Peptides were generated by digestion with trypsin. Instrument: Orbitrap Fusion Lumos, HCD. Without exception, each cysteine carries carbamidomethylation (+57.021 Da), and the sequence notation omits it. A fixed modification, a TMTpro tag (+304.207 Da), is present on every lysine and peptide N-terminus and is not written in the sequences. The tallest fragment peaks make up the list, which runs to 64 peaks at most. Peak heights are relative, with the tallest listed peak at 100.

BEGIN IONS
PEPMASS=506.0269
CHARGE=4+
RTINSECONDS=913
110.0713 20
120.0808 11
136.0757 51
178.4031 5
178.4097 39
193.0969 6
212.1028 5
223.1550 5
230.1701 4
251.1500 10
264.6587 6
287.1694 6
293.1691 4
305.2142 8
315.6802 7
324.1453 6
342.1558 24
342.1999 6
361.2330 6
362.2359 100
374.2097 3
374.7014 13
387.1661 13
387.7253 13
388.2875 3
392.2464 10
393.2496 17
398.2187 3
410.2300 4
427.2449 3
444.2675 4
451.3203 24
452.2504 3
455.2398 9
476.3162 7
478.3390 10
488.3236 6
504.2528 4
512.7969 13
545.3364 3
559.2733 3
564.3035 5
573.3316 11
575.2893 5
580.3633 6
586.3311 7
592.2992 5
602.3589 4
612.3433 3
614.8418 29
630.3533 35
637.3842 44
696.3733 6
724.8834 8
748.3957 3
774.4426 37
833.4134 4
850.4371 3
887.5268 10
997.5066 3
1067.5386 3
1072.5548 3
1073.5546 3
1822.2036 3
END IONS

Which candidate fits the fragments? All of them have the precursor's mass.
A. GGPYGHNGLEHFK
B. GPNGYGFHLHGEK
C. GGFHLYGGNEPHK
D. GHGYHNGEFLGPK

It's B: GPNGYGFHLHGEK. b and y ions that find a matching peak: 2 for A, 19 for B, 2 for C and 2 for D.

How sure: very strong
Explained peaks: 451.3203 = y1; 580.3633 = y2; 637.3842 = y3; 774.4426 = y4; 387.7253 = y4++; 887.5268 = y5; 444.2675 = y5++; 512.7969 = y6++; 342.1999 = y6+++; 586.3311 = y7++; 614.8418 = y8++; 410.2300 = y8+++; 696.3733 = y9++; 724.8834 = y10++; 362.2359 = b1; 573.3316 = b3; 630.3533 = b4; 850.4371 = b6; 997.5066 = b7; 612.3433 = b4-H2O; 833.4134 = b6-NH3; 559.2733 = b8-NH3++; 545.3364 = a3; 602.3589 = a4; 212.1028 = internal PN; 223.1550 = internal HL-CO; 251.1500 = internal HL; 342.1558 = internal GFH; 398.2187 = internal FHL; 455.2398 = internal GFHL; 110.0713 = immonium H; 120.0808 = immonium F; 136.0757 = immonium Y; 305.2142 = cleaved tag